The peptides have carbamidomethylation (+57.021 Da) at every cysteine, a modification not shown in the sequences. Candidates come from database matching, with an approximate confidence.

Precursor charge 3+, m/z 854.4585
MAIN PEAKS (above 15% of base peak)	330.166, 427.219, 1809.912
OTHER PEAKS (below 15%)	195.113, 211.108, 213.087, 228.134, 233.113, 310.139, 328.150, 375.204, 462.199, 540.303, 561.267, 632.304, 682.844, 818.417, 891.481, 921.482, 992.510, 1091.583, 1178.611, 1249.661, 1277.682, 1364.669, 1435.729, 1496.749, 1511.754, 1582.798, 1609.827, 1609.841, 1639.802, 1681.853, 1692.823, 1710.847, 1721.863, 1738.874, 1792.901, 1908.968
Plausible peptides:
  VQFADASVSNGVLHAIEAVLLPPDV (prob. 99%)
Mods: none; Formula: C116H185N29O36; Monoisotopic mass: 2560.3537 Da; Mass error: -0.0 ppm; Share of listed intensity explained: 75%; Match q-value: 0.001; Source protein: FAS1 domain-containing protein (NEMVEDRAFT_v1g170371, A7SGF7); Location: 223-247; Protein's organism: Nematostella vectensis; Neutral mass: 2560.354 Da; Peptide ends: one end was not made by the enzyme; Residues the ladder does not order: V1-Q2, A4-D5, S7-A15, D24-V25
Annotated peaks: 427.219 y4 | 330.166 y3 | 1809.912 b18 | 1738.874 b17 | 1792.901 b18-NH3 | 228.134 b2 | 213.087 int(PD) | 310.139 int(PPD) | 375.204 b3 | 1609.827 b16 | 1496.749 b15 | 540.303 y5 | 1721.863 b17-NH3 | 211.108 b2-NH3 | 632.304 b6 | 233.113 y2 | 195.113 int(PP) | 1908.968 b19 | 561.267 b5 | 462.199 int(QFAD)

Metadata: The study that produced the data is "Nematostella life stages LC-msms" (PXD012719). Species of origin: Nematostella vectensis. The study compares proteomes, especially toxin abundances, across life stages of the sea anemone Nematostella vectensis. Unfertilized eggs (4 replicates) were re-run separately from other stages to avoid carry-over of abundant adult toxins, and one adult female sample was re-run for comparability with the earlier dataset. Peptides were generated by digestion with trypsin. The data come from Q Exactive. Processing: isotope clusters collapsed and converted to charge 1; other peaks left as measured.